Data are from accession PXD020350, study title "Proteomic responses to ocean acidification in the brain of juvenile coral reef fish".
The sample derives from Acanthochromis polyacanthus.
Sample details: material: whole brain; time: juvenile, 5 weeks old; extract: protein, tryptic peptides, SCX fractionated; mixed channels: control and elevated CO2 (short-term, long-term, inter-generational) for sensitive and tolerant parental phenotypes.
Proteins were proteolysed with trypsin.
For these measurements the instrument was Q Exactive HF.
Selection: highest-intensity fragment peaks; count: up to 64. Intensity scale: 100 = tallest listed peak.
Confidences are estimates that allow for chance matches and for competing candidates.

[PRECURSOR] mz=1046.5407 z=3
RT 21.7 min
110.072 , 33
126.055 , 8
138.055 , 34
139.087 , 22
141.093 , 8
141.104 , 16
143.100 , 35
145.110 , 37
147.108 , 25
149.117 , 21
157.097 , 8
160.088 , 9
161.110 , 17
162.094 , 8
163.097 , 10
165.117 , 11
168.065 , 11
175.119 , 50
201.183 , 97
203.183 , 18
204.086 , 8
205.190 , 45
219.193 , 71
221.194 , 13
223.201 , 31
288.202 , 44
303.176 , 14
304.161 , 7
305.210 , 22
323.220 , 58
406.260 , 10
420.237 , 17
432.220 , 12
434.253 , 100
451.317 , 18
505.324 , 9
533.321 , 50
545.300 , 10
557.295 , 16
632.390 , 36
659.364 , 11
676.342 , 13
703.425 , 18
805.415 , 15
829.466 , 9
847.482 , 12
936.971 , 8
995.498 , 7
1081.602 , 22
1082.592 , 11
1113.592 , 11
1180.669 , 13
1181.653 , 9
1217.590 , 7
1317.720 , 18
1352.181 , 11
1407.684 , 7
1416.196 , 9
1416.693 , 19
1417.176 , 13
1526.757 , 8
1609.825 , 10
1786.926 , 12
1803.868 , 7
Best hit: (+304.21)-EVVAGSHELGQDYEHVTM(+15.99)LRDK(+304.21)
Reliability: highly likely, 90%
Alternatives: n/a
Modified residues: an iTRAQ 8-plex tag on the N-terminus, oxidation on M18 and an iTRAQ 8-plex tag on K22 | Chemical formula: C121[13C]14H217N37[15N]2O44S | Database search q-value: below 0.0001 | Neutral mass: 3136.600 Da
What each peak is: Imm-H (110.072) | intact tag (305.210) | a1 (406.260) | b1 (434.253) | y1 (451.317) | a2 (505.324) | b2 (533.321) | b8²⁺ (557.295) | b3 (632.390) | b4 (703.425) | b6-H2O (829.466) | b6 (847.482) | b8 (1113.592) | b12 (1526.757)